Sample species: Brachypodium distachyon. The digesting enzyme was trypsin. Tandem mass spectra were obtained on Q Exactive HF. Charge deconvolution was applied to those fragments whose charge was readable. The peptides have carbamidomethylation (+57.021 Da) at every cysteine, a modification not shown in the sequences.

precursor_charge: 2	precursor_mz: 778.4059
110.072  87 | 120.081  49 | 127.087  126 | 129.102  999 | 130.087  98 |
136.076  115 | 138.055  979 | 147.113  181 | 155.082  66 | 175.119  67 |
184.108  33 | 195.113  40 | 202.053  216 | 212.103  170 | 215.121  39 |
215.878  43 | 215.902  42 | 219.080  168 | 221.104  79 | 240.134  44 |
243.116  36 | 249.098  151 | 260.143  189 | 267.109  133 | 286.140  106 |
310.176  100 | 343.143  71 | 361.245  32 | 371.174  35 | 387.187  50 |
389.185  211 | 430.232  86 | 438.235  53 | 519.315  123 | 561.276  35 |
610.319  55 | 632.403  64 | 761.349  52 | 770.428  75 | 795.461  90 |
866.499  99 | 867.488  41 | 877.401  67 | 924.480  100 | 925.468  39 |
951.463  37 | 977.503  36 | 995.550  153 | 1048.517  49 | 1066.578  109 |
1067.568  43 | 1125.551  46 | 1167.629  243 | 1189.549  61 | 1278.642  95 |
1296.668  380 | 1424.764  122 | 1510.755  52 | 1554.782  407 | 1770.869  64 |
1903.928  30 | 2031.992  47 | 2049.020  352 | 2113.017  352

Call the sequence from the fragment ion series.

Precursor m/z 778.4059 at 2+ works out to 1554.797 Da neutral mass.

We read the y series from the C-terminus, starting from water plus a proton (19.018):
y1 147.113: +128.095 = K
y3 361.245: +214.132 = a gap (could be L/I + T, in either order)
y5 519.315: +158.070 = a gap (could be A + S, or G + T, in either order)
y6 632.403: +113.088 = L/I
y7 795.461: +163.058 = Y
y8 866.499: +71.038 = A
y9 995.550: +129.051 = E
y10 1066.578: +71.028 = A
y11 1167.629: +101.051 = T
y12 1296.668: +129.039 = E
y13 1424.764: +128.096 = K
Spacing between the final y ion and MH+: 131.04 = M

The b ions, taken from the N-terminus, build up from a proton (1.007):
b2 260.143: +259.136 = a gap (could be K + M, in either order)
b3 389.185: +129.042 = E
b5 561.276: +172.091 = a gap (could be A + T, in either order)
b7 761.349: +200.073 = a gap (could be A + E, in either order)

Sequence with mass gaps: MKETAEAYL{158.070}{214.132}K. L is written for L/I.

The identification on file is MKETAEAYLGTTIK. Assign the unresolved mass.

GT accounts for the 158.070 gap (calc. 158.069).
TI accounts for the 214.132 gap (calc. 214.132).
The peptide's calculated mass is 1554.796 Da.

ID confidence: very strong
Fragment assignments:
147.11: y1
361.25: y3
519.32: y5
632.40: y6
795.46: y7
866.50: y8
995.55: y9
1066.58: y10
1167.63: y11
1296.67: y12
1424.76: y13
260.14: b2
389.19: b3
561.28: b5
761.35: b7
129.10: y1-H2O
130.09: y1-NH3
243.12: b2-NH3
371.17: b3-H2O
430.23: KETA internal
136.08: immonium Y